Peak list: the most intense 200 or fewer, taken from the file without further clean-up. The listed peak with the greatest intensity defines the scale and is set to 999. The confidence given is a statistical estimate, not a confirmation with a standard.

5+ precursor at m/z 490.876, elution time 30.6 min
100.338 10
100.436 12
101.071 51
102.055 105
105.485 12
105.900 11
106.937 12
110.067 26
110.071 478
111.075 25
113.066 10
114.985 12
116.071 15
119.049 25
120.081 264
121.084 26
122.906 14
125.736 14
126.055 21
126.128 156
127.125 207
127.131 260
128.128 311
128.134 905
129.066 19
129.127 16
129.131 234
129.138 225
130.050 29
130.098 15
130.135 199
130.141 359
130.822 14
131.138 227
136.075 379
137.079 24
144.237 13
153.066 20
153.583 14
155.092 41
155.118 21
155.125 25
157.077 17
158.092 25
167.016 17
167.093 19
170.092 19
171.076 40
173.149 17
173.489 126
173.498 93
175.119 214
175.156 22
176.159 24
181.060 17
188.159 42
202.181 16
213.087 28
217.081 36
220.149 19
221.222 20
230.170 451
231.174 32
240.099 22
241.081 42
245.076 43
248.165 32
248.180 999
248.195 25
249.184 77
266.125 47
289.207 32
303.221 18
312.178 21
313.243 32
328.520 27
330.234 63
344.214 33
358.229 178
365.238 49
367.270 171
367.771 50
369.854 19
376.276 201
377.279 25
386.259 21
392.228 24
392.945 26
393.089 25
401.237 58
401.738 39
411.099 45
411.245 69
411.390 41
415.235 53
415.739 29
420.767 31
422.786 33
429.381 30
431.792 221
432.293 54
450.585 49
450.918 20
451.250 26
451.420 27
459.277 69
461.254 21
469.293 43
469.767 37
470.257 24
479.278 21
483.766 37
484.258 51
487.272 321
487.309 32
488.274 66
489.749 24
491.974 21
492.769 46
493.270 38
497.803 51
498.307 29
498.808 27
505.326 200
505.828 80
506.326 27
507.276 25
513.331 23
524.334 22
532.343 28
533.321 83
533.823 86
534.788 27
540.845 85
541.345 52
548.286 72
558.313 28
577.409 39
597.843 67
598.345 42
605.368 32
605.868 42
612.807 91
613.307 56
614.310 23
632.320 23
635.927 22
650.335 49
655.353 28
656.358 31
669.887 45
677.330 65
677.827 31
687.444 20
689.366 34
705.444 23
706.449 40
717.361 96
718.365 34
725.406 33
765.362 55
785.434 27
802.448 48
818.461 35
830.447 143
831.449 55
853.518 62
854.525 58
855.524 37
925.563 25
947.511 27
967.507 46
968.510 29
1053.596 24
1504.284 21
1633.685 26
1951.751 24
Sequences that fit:
- [+229.1629]-QSTSTLHQEEAFEK[+229.1629]K[+229.1629]: 0.98
Elemental formula: C99[13C]12H179N24[15N]3O34
Calculated mass: 2449.3421 Da
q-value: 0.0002
Neutral mass: 2449.344 Da
Assignments: 101.071 is Imm-Q | 102.055 is Imm-E | 110.071 is Imm-H | 111.075 is Imm-H M+1 | 120.081 is Imm-F | 121.084 is Imm-F M+1 | 126.128 is tag reporter | 127.125 is tag reporter | 127.131 is tag reporter | 128.128 is tag reporter | 128.134 is tag reporter | 129.127 is tag reporter | 129.131 is tag reporter | 129.138 is tag reporter | 130.135 is tag reporter | 130.141 is tag reporter | 131.138 is tag reporter | 230.170 is tag ion | 231.174 is tag ion M+1 | 330.234 is a1 | 358.229 is b1 | 367.270 is y2++ | 367.771 is y2++ M+1 | 376.276 is y1 | 377.279 is y1 M+1 | 422.786 is y3-H2O++ | 431.792 is y3++ | 432.293 is y3++ M+1 | 483.766 is b7-H2O++ | 484.258 is b7-NH3++ | 487.272 is precursor-H2O^5 | 492.769 is b7++ | 493.270 is b7++ M+1 | 505.326 is y4++ | 505.828 is y4++ M+1 | 506.326 is y4++ M+2 | 540.845 is y5++ | 541.345 is y5++ M+1 | 548.286 is b8-NH3++ | 605.368 is y6++ | 605.868 is y6++ M+1 | 612.807 is b9-NH3++ | 613.307 is b9-NH3++ M+1 | 669.887 is y7++ | 677.330 is b10-NH3++ | 677.827 is b10-NH3++ M+1 | 717.361 is b5-NH3 | 718.365 is b5-NH3 M+1 | 725.406 is y8-NH3++ | 802.448 is y9++ | 830.447 is b6-NH3 | 831.449 is b6-NH3 M+1 | 967.507 is b7-NH3 | 968.510 is b7-NH3 M+1

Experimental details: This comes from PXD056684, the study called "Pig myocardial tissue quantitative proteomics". Source organism: Sus scrofa domesticus. Recorded for this sample: strain: Large White; material: myocardial tissue. Proteolysis: trypsin. Instrument and fragmentation method: Orbitrap Fusion, HCD.